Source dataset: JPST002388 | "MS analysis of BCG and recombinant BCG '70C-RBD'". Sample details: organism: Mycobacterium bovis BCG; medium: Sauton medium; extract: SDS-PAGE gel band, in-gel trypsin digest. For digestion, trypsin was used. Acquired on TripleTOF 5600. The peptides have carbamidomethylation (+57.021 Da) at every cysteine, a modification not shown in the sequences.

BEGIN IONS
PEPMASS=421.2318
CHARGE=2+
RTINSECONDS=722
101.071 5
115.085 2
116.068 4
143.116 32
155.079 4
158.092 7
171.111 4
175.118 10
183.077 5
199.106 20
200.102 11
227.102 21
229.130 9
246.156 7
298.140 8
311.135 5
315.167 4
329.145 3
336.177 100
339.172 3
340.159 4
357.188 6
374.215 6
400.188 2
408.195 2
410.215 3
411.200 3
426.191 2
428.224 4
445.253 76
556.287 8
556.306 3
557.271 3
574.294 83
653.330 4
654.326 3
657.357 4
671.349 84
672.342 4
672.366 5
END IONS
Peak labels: 175.118 y1+ +R | 246.156 y2+ +A | 374.215 y3+ +Q | 445.253 y4+ +A | 574.294 y5+ +E | 671.349 y6+ +P | 336.177 y6++ | 171.111 b2+ +GI | 158.092 y1-NH3+ | 229.130 y2-NH3+ | 357.188 y3-NH3+ | 428.224 y4-NH3+ | 556.287 y5-H2O+ | 557.271 y5-NH3+ | 653.330 y6-H2O+ | 654.326 y6-NH3+ | 143.116 a2+ | 199.106 int PE-CO | 200.102 int AQ | 227.102 int PE | 298.140 int PEA | 311.135 int EAQ-H2O | 329.145 int EAQ | 101.071 imm Q
Call: GIPEAQAR (0.90)
Mods: none
Formula: C35H60N12O12
Calculated monoisotopic mass: 840.4454 Da
Error: +4.4 ppm
Order not fixed by the main ion series: G1-I2